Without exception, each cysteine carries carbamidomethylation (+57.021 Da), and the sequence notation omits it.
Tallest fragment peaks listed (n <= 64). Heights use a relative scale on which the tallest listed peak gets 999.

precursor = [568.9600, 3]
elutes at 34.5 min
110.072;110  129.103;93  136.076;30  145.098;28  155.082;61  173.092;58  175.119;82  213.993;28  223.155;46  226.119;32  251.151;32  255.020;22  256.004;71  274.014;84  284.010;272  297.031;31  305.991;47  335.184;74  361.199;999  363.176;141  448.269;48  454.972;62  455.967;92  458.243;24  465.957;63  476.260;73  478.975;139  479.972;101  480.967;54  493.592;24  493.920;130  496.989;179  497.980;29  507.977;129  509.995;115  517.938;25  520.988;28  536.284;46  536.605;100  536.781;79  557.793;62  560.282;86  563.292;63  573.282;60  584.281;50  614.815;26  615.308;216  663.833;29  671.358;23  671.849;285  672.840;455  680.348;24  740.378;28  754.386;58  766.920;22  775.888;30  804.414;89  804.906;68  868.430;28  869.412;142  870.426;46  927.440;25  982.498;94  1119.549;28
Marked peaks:
175.119 y1 +R
361.199 y2 +W
573.282 y4 +PD
557.793 y10++
615.308 y11++ +N[Deamidated]
671.849 y12++ +I
740.378 y13++ +H
493.920 y13+++
804.414 y15++ +GA
536.605 y15+++
155.082 b2 +PG
226.119 b3 +A
363.176 b4 +H
476.260 b5 +I
672.840 b14++
870.426 y7-NH3
927.440 y8-NH3
663.833 b14-H2O++
335.184 a4
448.269 a5
223.155 internal HI-CO
251.151 internal HI
110.072 Imm-H
Proposed peptide: PGAHIN[Deamidated]AVGASRPDWR 99%
Calculated mass: 1703.8492 Da
Precursor mass error: +5.3 ppm
Bonds covered: 9 of 15
Protein: Ketimine reductase mu-crystallin (CRYM, Q14894)
Taxon: Homo sapiens

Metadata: The sample was prepared from Homo sapiens. Proteolysis was carried out with trypsin. The peptide ions were fragmented by HCD.